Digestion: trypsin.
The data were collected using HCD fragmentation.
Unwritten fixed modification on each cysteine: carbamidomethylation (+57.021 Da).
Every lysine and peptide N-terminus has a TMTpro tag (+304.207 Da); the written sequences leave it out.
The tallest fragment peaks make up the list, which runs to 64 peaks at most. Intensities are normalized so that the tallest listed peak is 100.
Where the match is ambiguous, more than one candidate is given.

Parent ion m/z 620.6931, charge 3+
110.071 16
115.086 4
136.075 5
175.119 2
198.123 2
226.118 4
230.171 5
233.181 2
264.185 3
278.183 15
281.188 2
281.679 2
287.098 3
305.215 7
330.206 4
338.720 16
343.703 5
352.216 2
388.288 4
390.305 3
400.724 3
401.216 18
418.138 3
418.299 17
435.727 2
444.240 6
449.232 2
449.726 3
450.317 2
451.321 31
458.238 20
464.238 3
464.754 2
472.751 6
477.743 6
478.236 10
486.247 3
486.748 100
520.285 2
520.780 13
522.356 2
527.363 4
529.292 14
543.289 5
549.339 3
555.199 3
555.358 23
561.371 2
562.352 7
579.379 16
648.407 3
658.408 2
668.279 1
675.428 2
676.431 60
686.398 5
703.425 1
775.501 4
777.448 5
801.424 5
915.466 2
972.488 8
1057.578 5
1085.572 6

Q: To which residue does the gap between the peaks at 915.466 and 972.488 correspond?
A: Measured gap 57.022 versus residue mass 57.021: a match to glycine (G).

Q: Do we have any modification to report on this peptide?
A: No modifications to list.

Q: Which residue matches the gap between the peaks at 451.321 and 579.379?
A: Observed difference: 128.058. Matching residue: glutamine (Q). Residue mass: 128.059.

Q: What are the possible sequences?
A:
* LHMDNGLVPQK (0.99)

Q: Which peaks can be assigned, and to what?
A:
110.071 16 immonium H
115.086 4 n/a
136.075 5 n/a
175.119 2 n/a
198.123 2 internal PQ-CO
226.118 4 internal PQ
230.171 5 n/a
233.181 2 n/a
264.185 3 n/a
278.183 15 b2++
281.188 2 n/a
281.679 2 y2-NH3++
287.098 3 internal DNG
305.215 7 whole tag
330.206 4 y3-NH3++
338.720 16 y3++
343.703 5 b3++
352.216 2 n/a
388.288 4 n/a
390.305 3 a1
400.724 3 n/a
401.216 18 b4++
418.138 3 internal MDNG
418.299 17 b1
435.727 2 n/a
444.240 6 n/a
449.232 2 b5-H2O++
449.726 3 b5-NH3++
450.317 2 n/a
451.321 31 y1
458.238 20 b5++
464.238 3 n/a
464.754 2 n/a
472.751 6 n/a
477.743 6 b6-H2O++
478.236 10 b6-NH3++
486.247 3 n/a
486.748 100 b6++
520.285 2 n/a
520.780 13 n/a
522.356 2 n/a
527.363 4 a2
529.292 14 n/a
543.289 5 b7++
549.339 3 n/a
555.199 3 n/a
555.358 23 b2
561.371 2 y2-H2O
562.352 7 y2-NH3
579.379 16 y2
648.407 3 n/a
658.408 2 a3
668.279 1 n/a
675.428 2 n/a
676.431 60 y3
686.398 5 b3
703.425 1 n/a
775.501 4 y4
777.448 5 n/a
801.424 5 b4
915.466 2 b5
972.488 8 b6
1057.578 5 a7
1085.572 6 b7

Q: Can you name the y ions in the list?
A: y1, y2, y3 and y4.

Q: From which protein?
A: Biotin--protein ligase (HLCS, P50747), residues 5 to 15.